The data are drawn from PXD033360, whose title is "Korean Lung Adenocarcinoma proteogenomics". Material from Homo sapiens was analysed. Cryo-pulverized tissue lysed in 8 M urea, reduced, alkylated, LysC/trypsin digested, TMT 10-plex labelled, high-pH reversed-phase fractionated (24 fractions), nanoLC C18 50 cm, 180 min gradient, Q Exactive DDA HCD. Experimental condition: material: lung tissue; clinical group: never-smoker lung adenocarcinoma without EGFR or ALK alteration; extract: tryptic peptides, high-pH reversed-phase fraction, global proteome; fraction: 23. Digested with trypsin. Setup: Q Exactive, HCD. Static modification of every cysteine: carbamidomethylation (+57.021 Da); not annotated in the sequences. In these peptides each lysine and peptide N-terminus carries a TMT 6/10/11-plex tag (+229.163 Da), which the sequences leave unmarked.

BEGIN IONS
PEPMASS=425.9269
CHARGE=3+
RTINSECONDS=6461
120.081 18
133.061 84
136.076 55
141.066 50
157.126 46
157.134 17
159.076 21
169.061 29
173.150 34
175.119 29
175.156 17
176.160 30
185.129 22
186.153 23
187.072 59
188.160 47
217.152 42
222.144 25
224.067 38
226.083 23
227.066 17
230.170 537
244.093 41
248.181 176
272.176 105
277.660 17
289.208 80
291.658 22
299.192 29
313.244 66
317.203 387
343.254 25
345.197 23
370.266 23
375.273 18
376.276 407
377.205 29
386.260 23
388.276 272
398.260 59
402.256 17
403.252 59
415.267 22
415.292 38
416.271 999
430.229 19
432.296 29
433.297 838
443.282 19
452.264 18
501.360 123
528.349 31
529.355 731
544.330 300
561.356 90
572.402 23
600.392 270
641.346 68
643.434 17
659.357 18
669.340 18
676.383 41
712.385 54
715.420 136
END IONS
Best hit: SVLADQGK
How sure: 99%
Chemical formula: C50[13C]8H100N12[15N]2O17
Calculated mass: 1274.7600 Da
Precursor mass error: -0.9 ppm
Share of listed intensity explained: 78%
Protein match: Bcl-2-associated transcription factor 1 (BCLAF1, Q9NYF8)
Residues: 414-421
Protein's organism: Homo sapiens
Measured neutral mass: 1274.759 Da
Annotated peaks:
y1: 376.276
y2: 433.297
y2(2+): 217.152
y3: 561.356
y4: 676.383
b1: 317.203
b2: 416.271
b3: 529.355
b4: 600.392
b5: 715.420
y3-NH3: 544.330
y4-NH3: 659.357
b2-H2O: 398.260
a1: 289.208
a2: 388.276
a3: 501.360
int(LA-CO): 157.134
int(AD-CO): 159.076
int(LA): 185.129
int(AD): 187.072
int(DQ): 244.093
whole tag: 230.170